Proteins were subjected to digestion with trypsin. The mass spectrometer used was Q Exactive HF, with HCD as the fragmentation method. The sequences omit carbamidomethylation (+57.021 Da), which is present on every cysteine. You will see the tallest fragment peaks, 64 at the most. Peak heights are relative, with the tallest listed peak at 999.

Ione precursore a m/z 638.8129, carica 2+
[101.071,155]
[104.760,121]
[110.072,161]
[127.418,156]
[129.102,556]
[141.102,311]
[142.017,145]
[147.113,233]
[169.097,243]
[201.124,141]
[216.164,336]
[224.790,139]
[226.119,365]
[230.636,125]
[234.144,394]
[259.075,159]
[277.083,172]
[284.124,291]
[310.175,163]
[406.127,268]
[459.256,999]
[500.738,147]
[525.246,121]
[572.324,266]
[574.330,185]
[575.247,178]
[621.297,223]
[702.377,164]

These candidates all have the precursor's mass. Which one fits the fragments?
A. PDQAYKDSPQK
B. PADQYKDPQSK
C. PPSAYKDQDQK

The answer is B. The b and y ions that match come to 4 for A, 7 for B and 1 for C.

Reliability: high, 99%
Identified fragments:
147.113,y(1)
234.144,y(2)
459.256,y(4)
702.377,y(6)
169.097,b(2)
284.124,b(3)
575.247,b(5)
129.102,y(1)-H2O
141.102,a(2)
226.119,internal PQ
101.071,imm. Q